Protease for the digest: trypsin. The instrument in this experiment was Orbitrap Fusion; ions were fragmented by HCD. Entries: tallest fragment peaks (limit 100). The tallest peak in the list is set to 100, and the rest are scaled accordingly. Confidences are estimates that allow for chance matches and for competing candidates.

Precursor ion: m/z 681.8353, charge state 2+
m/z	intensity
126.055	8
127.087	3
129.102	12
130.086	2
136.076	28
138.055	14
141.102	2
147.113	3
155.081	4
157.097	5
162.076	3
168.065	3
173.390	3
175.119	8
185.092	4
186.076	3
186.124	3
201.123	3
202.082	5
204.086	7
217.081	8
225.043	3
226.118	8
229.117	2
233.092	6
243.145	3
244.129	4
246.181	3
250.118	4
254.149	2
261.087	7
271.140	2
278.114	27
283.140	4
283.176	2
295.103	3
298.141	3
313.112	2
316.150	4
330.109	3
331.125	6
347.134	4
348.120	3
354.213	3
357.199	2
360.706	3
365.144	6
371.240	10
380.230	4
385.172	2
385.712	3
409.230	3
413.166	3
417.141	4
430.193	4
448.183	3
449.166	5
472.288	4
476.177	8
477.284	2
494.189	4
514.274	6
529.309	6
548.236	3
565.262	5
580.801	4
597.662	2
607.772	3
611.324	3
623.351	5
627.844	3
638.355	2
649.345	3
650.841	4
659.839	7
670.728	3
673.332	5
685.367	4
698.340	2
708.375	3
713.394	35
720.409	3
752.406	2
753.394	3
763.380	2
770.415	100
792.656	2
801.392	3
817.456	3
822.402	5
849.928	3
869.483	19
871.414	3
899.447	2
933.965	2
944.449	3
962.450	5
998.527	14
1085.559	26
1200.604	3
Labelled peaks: none made
Peptide matches: not identified
Observed mass: 1361.656 Da